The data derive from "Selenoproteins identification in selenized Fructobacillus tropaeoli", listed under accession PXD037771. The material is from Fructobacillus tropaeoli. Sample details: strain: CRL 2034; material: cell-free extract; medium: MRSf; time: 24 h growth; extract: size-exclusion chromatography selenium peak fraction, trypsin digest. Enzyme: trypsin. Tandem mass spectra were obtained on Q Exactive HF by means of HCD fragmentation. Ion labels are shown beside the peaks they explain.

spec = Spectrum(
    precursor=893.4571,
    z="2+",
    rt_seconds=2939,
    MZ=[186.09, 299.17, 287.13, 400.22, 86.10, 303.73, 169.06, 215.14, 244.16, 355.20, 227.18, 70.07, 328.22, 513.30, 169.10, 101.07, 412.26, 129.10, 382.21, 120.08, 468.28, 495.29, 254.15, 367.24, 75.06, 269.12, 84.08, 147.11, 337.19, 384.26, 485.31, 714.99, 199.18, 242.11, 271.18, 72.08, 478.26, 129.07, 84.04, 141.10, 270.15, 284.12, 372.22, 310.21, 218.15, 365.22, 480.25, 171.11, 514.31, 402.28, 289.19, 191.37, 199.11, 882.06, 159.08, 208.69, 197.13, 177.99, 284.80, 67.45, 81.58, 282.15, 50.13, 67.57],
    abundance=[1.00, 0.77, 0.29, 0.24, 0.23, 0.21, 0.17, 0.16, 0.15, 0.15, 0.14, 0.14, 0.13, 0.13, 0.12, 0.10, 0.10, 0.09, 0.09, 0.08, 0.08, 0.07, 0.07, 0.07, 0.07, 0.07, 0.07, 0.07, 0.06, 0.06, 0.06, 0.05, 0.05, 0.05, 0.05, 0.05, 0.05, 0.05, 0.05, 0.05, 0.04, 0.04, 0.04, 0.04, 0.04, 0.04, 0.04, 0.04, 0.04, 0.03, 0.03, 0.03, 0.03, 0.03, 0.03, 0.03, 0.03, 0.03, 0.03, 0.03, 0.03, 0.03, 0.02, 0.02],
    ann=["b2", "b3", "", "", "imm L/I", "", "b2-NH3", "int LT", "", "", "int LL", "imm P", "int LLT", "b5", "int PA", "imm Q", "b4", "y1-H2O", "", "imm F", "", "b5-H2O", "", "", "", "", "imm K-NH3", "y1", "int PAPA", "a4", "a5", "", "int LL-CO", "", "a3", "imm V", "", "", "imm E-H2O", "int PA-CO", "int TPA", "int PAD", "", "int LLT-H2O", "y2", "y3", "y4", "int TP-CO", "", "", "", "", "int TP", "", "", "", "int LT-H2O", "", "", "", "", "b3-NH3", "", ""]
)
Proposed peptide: GQLLTPAPADENVDFAK (99%)
Modifications: none | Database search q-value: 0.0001 | Species: Fructobacillus tropaeoli | Precursor neutral mass: 1784.900 Da | Order taken from the database: G1-Q2, P6-V13